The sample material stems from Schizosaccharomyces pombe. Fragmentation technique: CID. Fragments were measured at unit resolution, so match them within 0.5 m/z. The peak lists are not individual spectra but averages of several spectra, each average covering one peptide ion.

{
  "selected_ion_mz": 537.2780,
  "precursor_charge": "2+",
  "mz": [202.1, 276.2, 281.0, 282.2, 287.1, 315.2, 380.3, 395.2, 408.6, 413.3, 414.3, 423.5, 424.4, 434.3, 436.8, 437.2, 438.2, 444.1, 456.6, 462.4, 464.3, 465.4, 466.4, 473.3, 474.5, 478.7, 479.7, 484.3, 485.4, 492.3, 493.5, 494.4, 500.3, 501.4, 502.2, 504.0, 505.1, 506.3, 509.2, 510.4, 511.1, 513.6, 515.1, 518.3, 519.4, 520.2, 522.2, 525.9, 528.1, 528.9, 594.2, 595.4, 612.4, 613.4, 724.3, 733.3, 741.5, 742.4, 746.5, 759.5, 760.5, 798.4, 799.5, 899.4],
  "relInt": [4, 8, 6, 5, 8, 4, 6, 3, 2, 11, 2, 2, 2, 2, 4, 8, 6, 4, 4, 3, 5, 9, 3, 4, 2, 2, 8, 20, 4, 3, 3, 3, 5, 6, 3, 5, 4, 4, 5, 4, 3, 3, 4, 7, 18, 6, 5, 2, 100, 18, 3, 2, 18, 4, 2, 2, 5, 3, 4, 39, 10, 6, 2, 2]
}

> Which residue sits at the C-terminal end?
The residue is arginine (R).

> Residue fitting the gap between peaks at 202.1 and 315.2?
Gap 113.1: leucine or isoleucine (L/I), residue mass 113.1.

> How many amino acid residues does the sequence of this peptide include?
The peptide has 10 residues.

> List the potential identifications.
SGGIFQAHTR (prob. 0.99)

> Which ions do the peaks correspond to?
- 202.1: b3
- 276.2: y2
- 287.1: a4
- 315.2: b4
- 413.3: y3
- 414.3: y3 13C
- 434.3: a5
- 437.2: y7^2
- 462.4: b5
- 465.4: y8^2
- 484.3: y4
- 485.4: y4 13C
- 528.1: parent-H2O^2
- 612.4: y5
- 613.4: y5 13C
- 741.5: y6-H2O
- 759.5: y6
- 760.5: y6 13C
- 798.4: b8
- 799.5: b8 13C
- 899.4: b9

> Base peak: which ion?
Identity of m/z 528.1: parent-H2O^2 - the whole peptide after loss of water.

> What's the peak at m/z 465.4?
The signal at m/z 465.4 is annotated y8^2: the last 8 residues (GIFQAHTR), charge 2+.

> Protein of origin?
Large ribosomal subunit protein uL2C (rpl803, P0CT72), residues 11 to 20; number of other genes with the same peptide: 2.